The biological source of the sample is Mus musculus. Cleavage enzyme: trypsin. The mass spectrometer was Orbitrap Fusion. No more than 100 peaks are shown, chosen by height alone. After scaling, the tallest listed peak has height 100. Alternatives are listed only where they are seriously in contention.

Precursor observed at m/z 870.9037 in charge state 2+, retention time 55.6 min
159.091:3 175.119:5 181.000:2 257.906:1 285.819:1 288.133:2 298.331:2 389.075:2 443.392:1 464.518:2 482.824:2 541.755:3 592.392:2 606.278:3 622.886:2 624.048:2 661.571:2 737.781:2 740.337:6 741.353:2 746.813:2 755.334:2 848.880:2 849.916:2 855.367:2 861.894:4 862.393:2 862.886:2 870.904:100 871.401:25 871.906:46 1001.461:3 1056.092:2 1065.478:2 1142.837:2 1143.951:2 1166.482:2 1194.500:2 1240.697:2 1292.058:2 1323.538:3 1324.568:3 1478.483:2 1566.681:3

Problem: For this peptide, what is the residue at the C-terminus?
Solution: The residue is arginine (R).

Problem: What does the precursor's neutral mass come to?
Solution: Subtract 1.00728 from the m/z and multiply the result by 2: 1739.793 Da.

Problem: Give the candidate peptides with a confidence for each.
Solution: LTWEEARDYC[Carbamidomethyl]LER 0.99

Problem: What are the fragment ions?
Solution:
159.091: immonium W
175.119: y(1)
288.133: internal TW
541.755: y(8)²⁺
606.278: y(9)²⁺
740.337: y(5)
755.334: y(11)-NH3²⁺
855.367: y(6)
861.894: prec-H2O²⁺
862.393: prec-H2O²⁺ 13C
870.904: prec²⁺
871.401: prec²⁺ 13C
871.906: prec²⁺ 13C2
1001.461: b(8)
1065.478: y(8)-NH3
1324.568: b(10)
1566.681: b(12)

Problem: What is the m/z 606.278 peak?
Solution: Identity of m/z 606.278: y(9)²⁺ - the last 9 residues (EARDYCLER), charge 2+.

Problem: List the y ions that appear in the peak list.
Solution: y1, y5, y6, y8 and y9.

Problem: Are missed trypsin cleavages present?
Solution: 1; cleavage was missed after R7.

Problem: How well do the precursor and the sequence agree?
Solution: Calculated m/z: 870.9041; error: -0.5 ppm.